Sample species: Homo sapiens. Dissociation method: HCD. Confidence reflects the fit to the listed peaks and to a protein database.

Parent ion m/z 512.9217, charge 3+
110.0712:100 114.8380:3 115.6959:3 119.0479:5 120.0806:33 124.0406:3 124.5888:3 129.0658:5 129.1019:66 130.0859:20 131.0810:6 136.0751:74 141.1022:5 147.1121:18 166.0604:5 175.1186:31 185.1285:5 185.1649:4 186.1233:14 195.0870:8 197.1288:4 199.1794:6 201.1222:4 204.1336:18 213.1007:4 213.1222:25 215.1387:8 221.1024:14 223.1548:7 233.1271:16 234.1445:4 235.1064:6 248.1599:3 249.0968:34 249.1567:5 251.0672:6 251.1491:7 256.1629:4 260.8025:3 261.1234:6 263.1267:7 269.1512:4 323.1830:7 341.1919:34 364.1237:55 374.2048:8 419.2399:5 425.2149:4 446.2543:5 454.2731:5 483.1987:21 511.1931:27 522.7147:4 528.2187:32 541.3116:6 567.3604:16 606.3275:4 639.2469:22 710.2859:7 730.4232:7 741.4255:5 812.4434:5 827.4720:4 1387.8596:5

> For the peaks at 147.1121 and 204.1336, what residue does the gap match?
Gap: 57.0215 | Match: glycine (G) | Residue mass: 57.0215

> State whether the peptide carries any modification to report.
Yes. Modification list: cyclisation to pyroglutamate on the N-terminus.

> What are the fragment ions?
immonium H = 110.0712; immonium Y = 136.0751; y1-H2O = 129.1019; b3 = 364.1237; b2 = 249.0968; y3 = 341.1919; immonium F = 120.0806; HDFQ internal = 528.2187; b4 = 511.1931; b5 = 639.2469; a4 = 483.1987; y1-NH3 = 130.0859; y1 = 147.1121; y2 = 204.1336; y5 = 567.3604; PY-CO internal = 233.1271; y2-H2O = 186.1233; a2 = 221.1024; HG internal = 195.0870; PYL internal = 374.2048; y6 = 730.4232; LH-CO internal = 223.1548; b6 = 710.2859; y3-H2O = 323.1830; LH internal = 251.1491; PY internal = 261.1234; y4 = 454.2731; y7 = 827.4720

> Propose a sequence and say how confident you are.
(pyro)-QHDFQAPYLLHGK, 0.99

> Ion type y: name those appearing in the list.
y1, y2, y3, y4, y5, y6 and y7.

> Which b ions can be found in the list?
b2, b3, b4, b5 and b6.